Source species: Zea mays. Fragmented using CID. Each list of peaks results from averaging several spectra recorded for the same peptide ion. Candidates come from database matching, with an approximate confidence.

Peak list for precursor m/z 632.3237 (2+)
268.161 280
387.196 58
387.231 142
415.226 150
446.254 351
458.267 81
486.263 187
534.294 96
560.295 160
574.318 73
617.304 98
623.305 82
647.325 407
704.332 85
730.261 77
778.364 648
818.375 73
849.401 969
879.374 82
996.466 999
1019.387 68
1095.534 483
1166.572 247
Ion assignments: {"y4": 446.25, "y5 +N": 560.30, "y6 +S": 647.33, "y7 +M": 778.36, "y8 +A": 849.40, "y9 +F": 996.47, "y10 +V": 1095.53, "y11 +A": 1166.57, "b3 +PAV": 268.16, "b4 +F": 415.23, "b5 +A": 486.26, "b6 +M": 617.30, "b7 +S": 704.33, "b8 +N": 818.38, "a4": 387.23, "a5": 458.27, "parent-H2O^2": 623.31}
Candidate: PAVFAMSNPTTK
ID confidence: firm, 99%
Molecular formula: C56H90N14O17S
Intensity explained: 92%